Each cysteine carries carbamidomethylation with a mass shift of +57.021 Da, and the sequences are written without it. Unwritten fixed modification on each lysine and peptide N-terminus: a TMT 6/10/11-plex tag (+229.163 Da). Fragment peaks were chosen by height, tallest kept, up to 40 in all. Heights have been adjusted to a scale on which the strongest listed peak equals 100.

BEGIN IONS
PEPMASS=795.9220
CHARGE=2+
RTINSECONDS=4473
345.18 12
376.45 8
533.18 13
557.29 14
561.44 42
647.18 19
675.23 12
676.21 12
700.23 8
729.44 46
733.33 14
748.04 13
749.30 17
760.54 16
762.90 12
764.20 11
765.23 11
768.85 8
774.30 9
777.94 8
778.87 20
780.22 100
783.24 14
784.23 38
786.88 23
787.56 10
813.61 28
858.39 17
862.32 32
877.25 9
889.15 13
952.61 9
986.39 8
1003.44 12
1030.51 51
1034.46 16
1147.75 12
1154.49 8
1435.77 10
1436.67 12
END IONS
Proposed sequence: DVLGDEGDGQK (confident, 99%)
PTMs: only the fixed ones | Elemental formula: C61[13C]8H113N15[15N]2O25 | Monoisotopic mass: 1589.8303 Da | Precursor mass error: -0.5 ppm | Intensity explained: 38% | Cleavages seen: 7 of 10 | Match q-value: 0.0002 | Source protein: Calponin-homology (CH) domain-containing protein (PAPYR_1789, A0ABQ8URA5) | Species: Paratrimastix pyriformis
Ion assignments: 345.18 b1; 376.45 y1; 557.29 b3; 561.44 y3; 729.44 b5; 733.33 y5; 786.88 p-H2O(2+); 858.39 b6; 862.32 y6; 1030.51 b8; 1034.46 y8; 1147.75 y9

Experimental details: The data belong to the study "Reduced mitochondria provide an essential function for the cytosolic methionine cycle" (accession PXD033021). Organism of origin: Paratrimastix pyriformis. The sample: material: cells; tmt channels: differential centrifugation subcellular fractions (LOPIT). Enzyme: trypsin. Precursors were fragmented using CID; instrument: Orbitrap Fusion. Fragment masses are of low resolution, good to about 0.5 m/z.